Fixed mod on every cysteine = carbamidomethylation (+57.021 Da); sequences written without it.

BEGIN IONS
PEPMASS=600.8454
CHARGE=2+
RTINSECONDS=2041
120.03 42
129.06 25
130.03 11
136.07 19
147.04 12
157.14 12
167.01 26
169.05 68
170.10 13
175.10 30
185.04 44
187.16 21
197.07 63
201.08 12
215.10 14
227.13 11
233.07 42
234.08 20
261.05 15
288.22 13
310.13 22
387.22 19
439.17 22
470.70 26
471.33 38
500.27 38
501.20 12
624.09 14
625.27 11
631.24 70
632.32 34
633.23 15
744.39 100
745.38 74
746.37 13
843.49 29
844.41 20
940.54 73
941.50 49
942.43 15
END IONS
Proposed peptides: {"EMPVLMIVLR": "confident, 99%"}
Monoisotopic mass: 1199.6770 Da
Precursor error: -0.6 ppm
Intensity explained: 48%
Cleavages seen: 8 of 9
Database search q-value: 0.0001
Measured neutral mass: 1199.676 Da
Residues the ladder does not order: E1-M2
Labelled peaks: {"y1-H2O": 157.14, "y1": 175.10, "a2": 233.07, "b2": 261.05, "y2": 288.22, "y3": 387.22, "b4-H2O": 439.17, "y8++": 470.70, "y4": 500.27, "y4 iso1": 501.20, "y5": 631.24, "y5 iso1": 632.32, "y6": 744.39, "y7": 843.49, "y8": 940.54, "y8 iso1": 941.50}

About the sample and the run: Species in the dataset: Drosophila melanogaster and Homo sapiens. Conditions of this sample: strain: S2. The enzyme used for digestion was trypsin. The instrument in this experiment was Orbitrap Fusion. The fragment scans are low resolution (about ±0.5 m/z).